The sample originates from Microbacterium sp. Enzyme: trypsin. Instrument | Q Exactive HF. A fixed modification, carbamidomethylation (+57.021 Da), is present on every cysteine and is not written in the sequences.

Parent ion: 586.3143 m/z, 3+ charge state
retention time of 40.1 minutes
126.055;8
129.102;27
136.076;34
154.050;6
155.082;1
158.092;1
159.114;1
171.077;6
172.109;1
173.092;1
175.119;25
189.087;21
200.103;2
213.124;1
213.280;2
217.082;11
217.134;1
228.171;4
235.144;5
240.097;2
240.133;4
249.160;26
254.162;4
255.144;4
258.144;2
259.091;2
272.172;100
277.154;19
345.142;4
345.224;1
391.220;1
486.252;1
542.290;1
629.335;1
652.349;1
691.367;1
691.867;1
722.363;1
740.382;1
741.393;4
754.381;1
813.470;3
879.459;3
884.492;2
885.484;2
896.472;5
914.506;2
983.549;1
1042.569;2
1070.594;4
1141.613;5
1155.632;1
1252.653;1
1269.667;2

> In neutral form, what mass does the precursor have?
1755.921 Da, obtained as 3 × (m/z − 1.00728).

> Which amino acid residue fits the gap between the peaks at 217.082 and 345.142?
The step is 128.060; glutamine (Q) has residue mass 128.059 and matches it.

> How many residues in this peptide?
16 residues in total.

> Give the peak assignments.
175.119 is y1, 272.172 is y2, 629.335 is y5, 914.506 is y8, 1042.569 is y9, 217.082 is b2, 345.142 is b3, 158.092 is y1-NH3, 254.162 is y2-H2O, 255.144 is y2-NH3, 189.087 is a2, 155.082 is int TA-H2O, 172.109 is int QA-CO, 173.092 is int TA, 200.103 is int QA, 240.133 is int ASV-H2O, 258.144 is int ASV

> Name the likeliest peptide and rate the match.
SEQASVLQTALNKDPR (99%)

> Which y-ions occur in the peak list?
y1, y2, y5, y8 and y9.

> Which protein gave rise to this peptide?
50S ribosomal protein L23 (rplW, A0ACD4B480, Microbacterium maritypicum), residues 2 to 17.